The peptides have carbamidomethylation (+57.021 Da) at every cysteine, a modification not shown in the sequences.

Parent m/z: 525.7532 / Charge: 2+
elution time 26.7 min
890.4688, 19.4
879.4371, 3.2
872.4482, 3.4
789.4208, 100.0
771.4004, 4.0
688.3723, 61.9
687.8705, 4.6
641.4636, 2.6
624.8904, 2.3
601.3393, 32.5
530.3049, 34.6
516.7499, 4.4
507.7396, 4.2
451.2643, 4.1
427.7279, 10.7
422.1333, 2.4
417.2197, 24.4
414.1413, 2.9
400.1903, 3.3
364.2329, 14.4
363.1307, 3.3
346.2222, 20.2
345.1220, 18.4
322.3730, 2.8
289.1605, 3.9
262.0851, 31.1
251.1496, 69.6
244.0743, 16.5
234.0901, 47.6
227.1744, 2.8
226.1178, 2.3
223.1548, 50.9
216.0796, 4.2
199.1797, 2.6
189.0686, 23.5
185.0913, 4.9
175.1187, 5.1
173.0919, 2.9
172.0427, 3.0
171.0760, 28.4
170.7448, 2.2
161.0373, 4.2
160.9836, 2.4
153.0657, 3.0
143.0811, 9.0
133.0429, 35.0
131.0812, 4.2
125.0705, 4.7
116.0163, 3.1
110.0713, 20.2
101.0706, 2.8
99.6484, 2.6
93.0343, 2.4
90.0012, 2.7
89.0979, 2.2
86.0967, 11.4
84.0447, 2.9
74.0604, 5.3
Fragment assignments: 175.1187 y1 +R | 289.1605 y2 +N | 417.2197 y3 +Q | 530.3049 y4 +I | 601.3393 y5 +A | 688.3723 y6 +S | 789.4208 y7 +T | 890.4688 y8 +T | 262.0851 b2 +CT | 363.1307 b3 +T | 400.1903 y3-NH3 | 872.4482 y8-H2O | 244.0743 b2-H2O | 345.1220 b3-H2O | 133.0429 a1 | 234.0901 a2 | 516.7499 p-H2O(2+) | 74.0604 immonium T | 84.0447 immonium Q-NH3 | 86.0967 immonium L/I | 101.0706 immonium Q
Top candidate: CTTSAIQNR, 0.99
Modifications: only the fixed ones | Formula: C40H71N15O16S | Monoisotopic mass: 1049.4924 Da | Precursor error: -0.5 ppm | Protein: ATP-citrate synthase (ACLY, P53396) | Protein's organism: Homo sapiens | Observed mass: 1049.492 Da

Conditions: Origin (species): Homo sapiens. Sample details: strain: HCA2-hTert; material: primary fibroblasts; genotype: ATG7 knockout; treatment: heavy SILAC labeling (13C6 Arg, 13C6 Lys); time: 6 days of labeling; medium: SILAC MEM with 15% dialyzed FBS; setting: confluent quiescent culture. Peptides were fragmented with HCD.